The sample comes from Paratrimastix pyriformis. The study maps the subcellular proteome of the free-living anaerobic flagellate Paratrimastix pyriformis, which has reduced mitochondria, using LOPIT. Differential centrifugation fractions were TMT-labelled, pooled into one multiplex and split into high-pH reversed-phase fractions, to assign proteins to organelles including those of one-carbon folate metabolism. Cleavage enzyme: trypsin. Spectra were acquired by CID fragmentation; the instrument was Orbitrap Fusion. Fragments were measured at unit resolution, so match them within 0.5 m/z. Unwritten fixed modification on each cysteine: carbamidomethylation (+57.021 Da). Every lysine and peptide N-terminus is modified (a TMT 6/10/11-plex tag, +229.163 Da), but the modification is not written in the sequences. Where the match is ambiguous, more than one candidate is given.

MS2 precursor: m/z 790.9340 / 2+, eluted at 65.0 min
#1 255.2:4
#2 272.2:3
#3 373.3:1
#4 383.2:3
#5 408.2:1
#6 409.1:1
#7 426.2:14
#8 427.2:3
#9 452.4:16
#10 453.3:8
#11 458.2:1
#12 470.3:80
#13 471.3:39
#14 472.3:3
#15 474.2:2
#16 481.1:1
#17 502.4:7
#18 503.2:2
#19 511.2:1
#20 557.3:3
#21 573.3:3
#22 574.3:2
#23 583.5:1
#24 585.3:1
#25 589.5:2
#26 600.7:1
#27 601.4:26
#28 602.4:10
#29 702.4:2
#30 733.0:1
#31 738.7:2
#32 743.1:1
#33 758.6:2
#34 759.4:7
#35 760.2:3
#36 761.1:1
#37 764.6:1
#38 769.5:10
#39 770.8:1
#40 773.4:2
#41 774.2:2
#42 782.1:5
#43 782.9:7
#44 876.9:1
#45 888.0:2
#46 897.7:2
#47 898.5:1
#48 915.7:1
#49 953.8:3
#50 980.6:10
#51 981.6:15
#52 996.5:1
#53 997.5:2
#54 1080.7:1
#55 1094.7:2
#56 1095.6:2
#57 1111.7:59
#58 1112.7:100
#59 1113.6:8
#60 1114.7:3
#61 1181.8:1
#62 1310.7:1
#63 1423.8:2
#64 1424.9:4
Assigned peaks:
272.2 → y2 +PR
470.3 → y4 +PT
585.3 → y5 +D
980.6 → y9
502.4 → b3 +GNT
601.4 → b4 +V
769.5 → b6 +PA
1111.7 → b9 +QVD
255.2 → y2-NH3
452.4 → y4-H2O
383.2 → b2-H2O
1094.7 → b9-NH3
474.2 → a3
782.1 → precursor-H2O 2+
503.2 → b3 isotope
602.4 → b4 isotope
ID: GNTVPAQVDPTPR
ID confidence: 99%
Mods: only the fixed ones; Error: +0.8 ppm; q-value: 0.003; Protein match: Lysosomal alpha-mannosidase (PAPYR_630, A0ABQ8UYI2); Position in protein: 488-500; Measured neutral mass: 1579.853 Da